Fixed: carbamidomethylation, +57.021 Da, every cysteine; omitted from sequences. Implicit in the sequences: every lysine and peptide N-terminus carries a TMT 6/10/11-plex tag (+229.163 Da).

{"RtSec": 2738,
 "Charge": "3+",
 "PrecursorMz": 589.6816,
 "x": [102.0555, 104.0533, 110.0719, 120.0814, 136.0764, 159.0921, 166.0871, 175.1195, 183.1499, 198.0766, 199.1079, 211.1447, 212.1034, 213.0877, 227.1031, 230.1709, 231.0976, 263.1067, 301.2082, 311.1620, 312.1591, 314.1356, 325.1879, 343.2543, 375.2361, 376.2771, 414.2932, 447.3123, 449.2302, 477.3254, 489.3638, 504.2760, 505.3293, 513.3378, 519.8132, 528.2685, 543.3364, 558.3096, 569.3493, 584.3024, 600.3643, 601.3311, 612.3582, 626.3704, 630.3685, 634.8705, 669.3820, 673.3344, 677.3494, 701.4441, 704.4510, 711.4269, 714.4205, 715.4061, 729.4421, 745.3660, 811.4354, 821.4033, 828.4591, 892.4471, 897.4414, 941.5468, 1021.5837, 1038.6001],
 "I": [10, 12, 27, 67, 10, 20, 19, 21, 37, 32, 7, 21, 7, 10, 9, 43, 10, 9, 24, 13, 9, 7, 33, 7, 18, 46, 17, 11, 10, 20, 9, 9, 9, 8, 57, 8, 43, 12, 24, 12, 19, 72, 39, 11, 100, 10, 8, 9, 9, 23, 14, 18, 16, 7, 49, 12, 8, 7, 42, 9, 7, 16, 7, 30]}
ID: ALESVPLNLPESLR
Assignment confidence: 99%
Modified residues: only the fixed ones
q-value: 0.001
Taxon: Homo sapiens
Observed mass: 1766.023 Da
Peptide ends: one end was not made by the enzyme
Residues whose order the peaks leave open: S12-L13
Identified fragments:
- 102.06: E immonium
- 175.12: y1
- 183.15: int. PL-CO
- 199.11: int. PE-CO
- 211.14: int. PL
- 227.10: int. PE
- 230.17: intact tag
- 301.21: b1
- 314.14: int. PES
- 325.19: int. PLN
- 375.24: y3
- 414.29: b2
- 504.28: y4
- 543.34: b3
- 584.30: y5-NH3
- 601.33: y5
- 612.36: b4-H2O
- 630.37: b4
- 701.44: a5
- 711.43: b5-H2O
- 714.42: y6
- 729.44: b5
- 811.44: y7-NH3
- 828.46: y7
- 941.55: y8
- 1038.60: y9

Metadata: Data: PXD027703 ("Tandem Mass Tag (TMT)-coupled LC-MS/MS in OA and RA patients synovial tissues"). Species of origin: Homo sapiens. Experimental condition: run type: fraction series; material: synovial tissue; mixed groups: rheumatoid arthritis pools and osteoarthritis pools; extract: high pH reversed-phase peptide fraction. The protease here was trypsin. The spectra come from Q Exactive, and fragmentation was by HCD.